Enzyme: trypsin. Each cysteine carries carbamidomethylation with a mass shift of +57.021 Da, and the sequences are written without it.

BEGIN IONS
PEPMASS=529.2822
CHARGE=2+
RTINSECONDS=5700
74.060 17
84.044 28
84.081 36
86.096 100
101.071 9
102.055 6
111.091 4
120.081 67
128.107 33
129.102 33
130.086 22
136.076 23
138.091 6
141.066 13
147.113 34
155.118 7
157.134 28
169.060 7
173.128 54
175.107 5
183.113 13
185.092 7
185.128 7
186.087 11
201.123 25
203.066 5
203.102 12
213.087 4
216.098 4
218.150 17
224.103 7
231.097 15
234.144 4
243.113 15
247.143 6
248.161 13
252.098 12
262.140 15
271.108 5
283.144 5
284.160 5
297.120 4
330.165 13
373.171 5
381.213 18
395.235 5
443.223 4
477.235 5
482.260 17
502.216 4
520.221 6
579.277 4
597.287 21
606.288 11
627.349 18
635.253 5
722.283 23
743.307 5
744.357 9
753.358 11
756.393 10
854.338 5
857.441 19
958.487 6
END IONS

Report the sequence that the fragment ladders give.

In neutral form, the 2+ precursor at m/z 529.2822 has a mass of 1056.550 Da.

y ions, from the C-terminus, starting at water plus a proton (19.018):
y1 147.113: +128.095 = K
y2 218.150: +71.037 = A
y3 381.213: +163.063 = Y
y5 627.349: +246.136 = possibly F + V
y6 756.393: +129.044 = E
y7 857.441: +101.048 = T
y8 958.487: +101.046 = T
What is left from the last y ion to MH+: 99.07 = V

These singly charged ions give only part of the sequence: VTTE[246.136]YAK.

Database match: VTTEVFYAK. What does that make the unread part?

Gap 246.136 -> VF (246.137)
Its calculated mass is 1056.549 Da, and the precursor gives 1056.550.

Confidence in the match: high, 99%
Peak labels:
74.060  immonium T
84.044  immonium E-H2O
84.081  immonium K-NH3
102.055  immonium E
120.081  immonium F
129.102  y1-H2O
130.086  y1-NH3
136.076  immonium Y
147.113  y1
173.128  a2
183.113  b2-H2O
201.123  b2
218.150  y2
284.160  b3-H2O
330.165  internal TEV
381.213  y3
477.235  internal TEVF
627.349  y5
756.393  y6
857.441  y7
958.487  y8
Further peaks fit a co-eluting peptide: KNEAYFISDEEDK (3+), giving y2 262.140, b4 443.223, y4 520.221, b5 606.288, y5 635.253, y6 722.283, b6 753.358